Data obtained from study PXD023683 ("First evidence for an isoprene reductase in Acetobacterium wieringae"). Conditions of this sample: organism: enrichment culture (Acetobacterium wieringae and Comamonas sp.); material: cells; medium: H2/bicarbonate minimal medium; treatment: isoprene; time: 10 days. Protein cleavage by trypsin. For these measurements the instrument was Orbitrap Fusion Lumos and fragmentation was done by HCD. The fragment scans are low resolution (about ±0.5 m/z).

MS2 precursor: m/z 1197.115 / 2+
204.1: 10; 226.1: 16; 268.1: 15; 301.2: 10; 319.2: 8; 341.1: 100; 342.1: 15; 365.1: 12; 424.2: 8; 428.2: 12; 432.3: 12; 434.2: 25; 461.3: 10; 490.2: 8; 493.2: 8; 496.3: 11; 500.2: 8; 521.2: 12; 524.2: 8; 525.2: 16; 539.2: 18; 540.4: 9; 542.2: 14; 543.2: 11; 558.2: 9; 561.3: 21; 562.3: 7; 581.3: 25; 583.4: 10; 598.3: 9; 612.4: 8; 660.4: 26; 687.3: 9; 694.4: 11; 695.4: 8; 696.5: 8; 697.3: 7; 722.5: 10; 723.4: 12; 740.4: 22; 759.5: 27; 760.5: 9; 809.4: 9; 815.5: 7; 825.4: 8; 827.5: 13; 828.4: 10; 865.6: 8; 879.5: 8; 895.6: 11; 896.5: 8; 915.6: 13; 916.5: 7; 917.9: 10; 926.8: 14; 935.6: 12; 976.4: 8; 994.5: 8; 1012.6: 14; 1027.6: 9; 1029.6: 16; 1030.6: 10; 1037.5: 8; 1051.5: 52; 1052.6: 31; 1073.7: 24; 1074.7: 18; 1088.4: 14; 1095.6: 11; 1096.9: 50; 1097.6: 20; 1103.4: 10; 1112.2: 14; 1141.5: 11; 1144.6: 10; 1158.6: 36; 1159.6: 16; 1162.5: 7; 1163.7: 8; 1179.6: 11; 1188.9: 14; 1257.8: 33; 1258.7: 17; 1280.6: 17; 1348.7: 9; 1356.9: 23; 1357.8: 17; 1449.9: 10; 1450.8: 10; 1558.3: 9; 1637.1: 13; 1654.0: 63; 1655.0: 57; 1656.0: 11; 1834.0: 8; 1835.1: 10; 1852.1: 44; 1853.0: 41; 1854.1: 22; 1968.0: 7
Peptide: NSPQDPTPSLVVENGVVVELDGK
Confidence in the match: near certain
Alternatives: none
Mods: none | Theoretical neutral mass: 2392.2122 Da | Cleavages seen: 14 of 22 | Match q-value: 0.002 | Precursor neutral mass: 2392.215 Da | Peptide ends: one end was not made by the enzyme
Peak identities:
204.1  y2 +GK
319.2  y3 +D
432.3  y4 +L
561.3  y5 +E
660.4  y6 +V
759.5  y7 +V
915.6  y9 +GV
1029.6  y10 +N
1158.6  y11 +E
1257.8  y12 +V
1356.9  y13 +V
1654.0  y16 +PSL
827.5  y16 2+
1852.1  y18 +PT
926.8  y18 2+
1096.9  y21 2+ +PQD
542.2  b5
740.4  b7 +PT
1037.5  b10 +PSL
301.2  y3-H2O
1834.0  y18-H2O
1835.1  y18-NH3
525.2  b5-NH3
722.5  b7-H2O
723.4  b7-NH3
809.4  a8
562.3  y5 isotope
760.5  y7 isotope
916.5  y9 isotope
1030.6  y10 isotope
1159.6  y11 isotope
1258.7  y12 isotope
1357.8  y13 isotope
1655.0  y16 isotope
1853.0  y18 isotope